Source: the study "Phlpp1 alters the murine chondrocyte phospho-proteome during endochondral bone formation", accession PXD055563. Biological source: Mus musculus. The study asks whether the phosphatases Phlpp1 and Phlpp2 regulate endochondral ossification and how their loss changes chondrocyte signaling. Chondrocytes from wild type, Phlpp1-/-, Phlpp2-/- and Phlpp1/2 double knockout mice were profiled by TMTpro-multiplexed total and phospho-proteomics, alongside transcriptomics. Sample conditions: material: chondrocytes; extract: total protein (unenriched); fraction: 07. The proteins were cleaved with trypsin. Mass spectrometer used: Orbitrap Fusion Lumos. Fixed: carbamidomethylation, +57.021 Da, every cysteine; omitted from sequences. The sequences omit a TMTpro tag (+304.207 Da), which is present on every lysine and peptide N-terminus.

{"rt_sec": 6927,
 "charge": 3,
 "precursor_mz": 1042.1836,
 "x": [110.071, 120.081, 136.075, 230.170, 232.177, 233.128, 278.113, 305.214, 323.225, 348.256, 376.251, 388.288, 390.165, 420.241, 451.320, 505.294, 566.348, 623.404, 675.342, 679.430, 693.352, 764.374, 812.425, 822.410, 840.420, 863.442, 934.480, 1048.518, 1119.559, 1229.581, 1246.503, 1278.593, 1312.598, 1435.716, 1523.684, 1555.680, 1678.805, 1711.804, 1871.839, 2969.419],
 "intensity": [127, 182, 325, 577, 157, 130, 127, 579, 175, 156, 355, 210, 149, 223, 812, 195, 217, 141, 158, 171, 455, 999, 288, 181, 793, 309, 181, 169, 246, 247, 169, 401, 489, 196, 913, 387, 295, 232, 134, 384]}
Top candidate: AEGSDVANAVLDGADCIMLSGETAK with a sodium ion in place of a proton (+21.982 Da) (unlocalised)
How sure: 40%
Lower-ranked matches: none
Measured neutral mass: 3123.529 Da
Fragment ions:
m/z 451.32: y(1)+
m/z 623.40: y(3)+
m/z 376.25: b(1)+
m/z 505.29: b(2)+
m/z 764.37: b(5)+
m/z 863.44: b(6)+
m/z 934.48: b(7)+
m/z 1048.52: b(8)+
m/z 1119.56: b(9)+
m/z 1711.80: b(15)+
m/z 1871.84: b(16)+
m/z 348.26: a(1)+
m/z 305.21: cleaved tag